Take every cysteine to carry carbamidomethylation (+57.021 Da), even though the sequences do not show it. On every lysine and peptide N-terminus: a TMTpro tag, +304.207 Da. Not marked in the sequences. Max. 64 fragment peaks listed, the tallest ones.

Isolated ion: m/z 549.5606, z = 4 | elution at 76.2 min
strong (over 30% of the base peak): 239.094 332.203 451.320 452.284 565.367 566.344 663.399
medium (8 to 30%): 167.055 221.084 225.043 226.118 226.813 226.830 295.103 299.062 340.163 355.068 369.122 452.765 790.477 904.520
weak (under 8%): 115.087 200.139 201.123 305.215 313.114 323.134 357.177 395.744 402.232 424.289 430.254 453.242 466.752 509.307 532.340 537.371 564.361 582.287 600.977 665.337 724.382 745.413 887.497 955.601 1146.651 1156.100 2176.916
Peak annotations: 226.118 PQ internal, 305.215 intact tag, 332.203 y3(2+), 340.163 PQN internal, 357.177 NIE internal, 402.232 y5-18(2+), 424.289 a1, 451.320 y1, 452.284 b1, 453.242 LPQN internal, 466.752 y6-18(2+), 537.371 a2, 565.367 b2, 566.344 y2, 582.287 PQNIE internal, 663.399 y3, 790.477 b4, 887.497 b5-17, 904.520 b5, 1146.651 b7
Ranked matches:
- FLPQNIEVEGTPDK - 99%
Matched intensity: 56% | Backbone bonds with an ion: 8 of 13 | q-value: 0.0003 | Source protein: 2Fe-2S ferredoxin-type domain-containing protein (Bd1190, Q6MNQ1) | Location: 5-18 | Taxon: Bdellovibrio bacteriovorus | Observed mass: 2194.213 Da

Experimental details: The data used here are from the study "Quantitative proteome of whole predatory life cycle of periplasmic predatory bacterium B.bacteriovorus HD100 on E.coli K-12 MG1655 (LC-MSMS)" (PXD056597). The biological source of the sample is Bdellovibrio bacteriovorus HD100. Conditions of this sample: strain: HD100 and K-12 MG1655; material: cell pellet; genotype: wild type; medium: Ca/HEPES buffer. The digestion used trypsin. The experiment used Orbitrap Fusion Lumos as its mass spectrometer.